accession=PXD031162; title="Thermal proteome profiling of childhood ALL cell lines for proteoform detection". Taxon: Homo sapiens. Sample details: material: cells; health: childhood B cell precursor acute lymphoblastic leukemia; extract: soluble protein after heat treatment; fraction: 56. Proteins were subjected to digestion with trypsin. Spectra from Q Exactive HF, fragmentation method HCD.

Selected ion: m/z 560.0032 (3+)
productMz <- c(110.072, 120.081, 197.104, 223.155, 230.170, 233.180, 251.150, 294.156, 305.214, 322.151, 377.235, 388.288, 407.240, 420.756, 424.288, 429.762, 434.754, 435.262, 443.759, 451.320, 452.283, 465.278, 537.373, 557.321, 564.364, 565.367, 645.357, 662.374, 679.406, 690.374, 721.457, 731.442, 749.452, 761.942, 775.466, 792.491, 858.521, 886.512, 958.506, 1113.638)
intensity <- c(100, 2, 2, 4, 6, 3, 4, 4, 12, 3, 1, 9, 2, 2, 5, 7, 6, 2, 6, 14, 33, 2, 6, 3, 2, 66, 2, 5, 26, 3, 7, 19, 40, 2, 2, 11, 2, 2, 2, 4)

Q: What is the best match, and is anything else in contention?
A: (+304.21)-FIPSHLNNK(+304.21), probability 0.99

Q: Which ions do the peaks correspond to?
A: 110.07 [imm. H], 120.08 [imm. F], 223.16 [int. HL-CO], 251.15 [int. HL], 305.21 [intact tag], 322.15 [int. PSH], 424.29 [a1], 434.75 [b5-H2O^2], 443.76 [b5^2], 451.32 [y1], 452.28 [b1], 465.28 [y5^2], 537.37 [a2], 557.32 [b7^2], 565.37 [b2], 662.37 [y3-NH3], 679.41 [y3], 721.46 [a4], 731.44 [b4-H2O], 749.45 [b4], 775.47 [y4-NH3], 792.49 [y4], 858.52 [a5], 886.51 [b5], 1113.64 [b7]

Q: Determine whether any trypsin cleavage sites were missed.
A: Missed cleavages: none.

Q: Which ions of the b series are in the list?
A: b1, b2, b4, b5 and b7.

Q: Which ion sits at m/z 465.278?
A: What appears at m/z 465.278 is y5^2, namely the last 5 residues (HLNNK), charge 2+.